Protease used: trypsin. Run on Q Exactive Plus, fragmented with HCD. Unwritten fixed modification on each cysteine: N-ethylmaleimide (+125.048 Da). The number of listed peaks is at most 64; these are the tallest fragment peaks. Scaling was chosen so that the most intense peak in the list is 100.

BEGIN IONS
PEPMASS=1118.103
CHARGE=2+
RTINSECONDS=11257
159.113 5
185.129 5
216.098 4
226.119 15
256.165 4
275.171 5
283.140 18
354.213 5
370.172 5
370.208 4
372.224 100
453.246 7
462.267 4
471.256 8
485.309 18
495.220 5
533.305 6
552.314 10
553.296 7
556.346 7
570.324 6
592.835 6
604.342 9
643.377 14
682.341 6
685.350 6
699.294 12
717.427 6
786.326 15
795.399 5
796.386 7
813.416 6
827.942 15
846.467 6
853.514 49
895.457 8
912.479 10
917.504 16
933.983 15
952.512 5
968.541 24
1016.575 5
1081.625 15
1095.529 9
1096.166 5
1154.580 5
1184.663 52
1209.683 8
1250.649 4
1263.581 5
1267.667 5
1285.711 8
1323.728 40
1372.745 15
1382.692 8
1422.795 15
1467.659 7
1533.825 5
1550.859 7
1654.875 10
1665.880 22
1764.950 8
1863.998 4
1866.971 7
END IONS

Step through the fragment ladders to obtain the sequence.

Precursor (2+) at m/z 1118.103: neutral mass 2234.191 Da.

y series, C-terminal end first, starting from the mass of water plus a proton (19.018):
y2 275.171: +256.153 = tentatively K + Q, order unknown
y3 372.224: +97.053 = P
y4 485.309: +113.085 = L/I
y5 556.346: +71.037 = A
y6 643.377: +87.031 = S
y8 853.514: +210.137 = tentatively L/I + P, order unknown
y9 968.541: +115.027 = D
y10 1081.625: +113.084 = L/I
y11 1209.683: +128.058 = Q
y12 1323.728: +114.045 = N
y13 1422.795: +99.067 = V
y14 1550.859: +128.064 = Q
y15 1665.880: +115.021 = D
y16 1764.950: +99.070 = V
End of the y ladder to MH+: 470.25 = a gap that this step does not resolve

b ions, from the N-terminus, starting at a proton (1.007):
b2 185.129: +184.122 = tentatively A + L/I, order unknown
b3 256.165: +71.036 = A
b4 370.208: +114.043 = N
b5 471.256: +101.048 = T
b6 570.324: +99.068 = V
b7 685.350: +115.026 = D
b8 813.416: +128.066 = Q
b9 912.479: +99.063 = V
b11 1154.580: +242.101 = tentatively N + Q, order unknown
b12 1267.667: +113.087 = L/I
b13 1382.692: +115.025 = D
b 1863.998: +481.306 = a gap that this step does not resolve
MH+ minus water minus the last b ion: 353.19 = a gap that this step does not resolve

These singly charged ions give only part of the sequence: [gap 184.122]ANTVDQVNQLD[gap 210.137]SALP[gap 256.153]. L is written for L/I.

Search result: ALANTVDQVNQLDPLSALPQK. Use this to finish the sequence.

The gap of 184.122 is AL, calculated 184.121.
The gap of 210.137 is PL, calculated 210.137.
The gap of 256.153 is QK, calculated 256.154.
Peptide mass: 2234.191 Da (calculated).

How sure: confident
Peaks accounted for: 185.129 b(2); 216.098 int(NT); 226.119 int(PQ); 256.165 b(3); 275.171 y(2); 354.213 y(3)-H2O; 370.208 b(4); 372.224 y(3); 453.246 b(5)-H2O; 471.256 b(5); 485.309 y(4); 552.314 b(6)-H2O; 553.296 b(6)-NH3; 556.346 y(5); 570.324 b(6); 643.377 y(6); 685.350 b(7); 795.399 b(8)-H2O; 796.386 b(8)-NH3; 813.416 b(8); 853.514 y(8); 895.457 b(9)-NH3; 912.479 b(9); 968.541 y(9); 1081.625 y(10); 1154.580 b(11); 1209.683 y(11); 1250.649 b(12)-NH3; 1267.667 b(12); 1323.728 y(12); 1382.692 b(13); 1422.795 y(13); 1533.825 y(14)-NH3; 1550.859 y(14); 1665.880 y(15); 1764.950 y(16); 1863.998 b(18)